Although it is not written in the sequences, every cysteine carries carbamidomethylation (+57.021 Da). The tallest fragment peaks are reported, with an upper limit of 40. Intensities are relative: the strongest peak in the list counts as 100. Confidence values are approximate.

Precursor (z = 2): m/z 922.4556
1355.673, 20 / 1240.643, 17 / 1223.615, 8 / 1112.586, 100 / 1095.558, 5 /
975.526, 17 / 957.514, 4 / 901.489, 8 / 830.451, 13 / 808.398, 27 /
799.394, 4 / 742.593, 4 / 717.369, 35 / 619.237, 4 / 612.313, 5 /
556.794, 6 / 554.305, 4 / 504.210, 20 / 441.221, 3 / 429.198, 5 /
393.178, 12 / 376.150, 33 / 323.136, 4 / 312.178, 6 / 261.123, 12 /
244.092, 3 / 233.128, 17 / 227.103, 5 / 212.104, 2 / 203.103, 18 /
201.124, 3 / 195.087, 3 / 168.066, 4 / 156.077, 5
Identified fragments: 156.077 y1; 312.178 y2; 441.221 y3; 554.305 y4; 717.369 y5; 830.451 y6; 901.489 y7; 1112.586 y9; 556.794 y9^2+; 1240.643 y10; 1355.673 y11; 808.398 y13^2+; 1095.558 y9-17; 1223.615 y10-17; 612.313 y10-17^2+; 799.394 y13-18^2+; 201.124 a2; 212.104 PN internal; 233.128 PY-28 internal; 244.092 DQ internal; 261.123 PY internal; 376.150 DPY internal; 504.210 PYDQ internal
Sequence: IDPYDQPNAIYIERH
Certainty: 0.99
Modifications: none; Formula: C83H122N22O26; Calculated monoisotopic mass: 1842.8901 Da; Bond coverage: 11 of 14; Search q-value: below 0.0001; Source protein: Sortilin-related receptor (Sorl1, O88307); Species: Mus musculus; Stretches of unproven order: I1-D2, P3-Y4, P7-N8

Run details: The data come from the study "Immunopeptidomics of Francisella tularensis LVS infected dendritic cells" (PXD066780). Data were acquired on peptides that had not been treated with a protease. These spectra were measured on Q Exactive.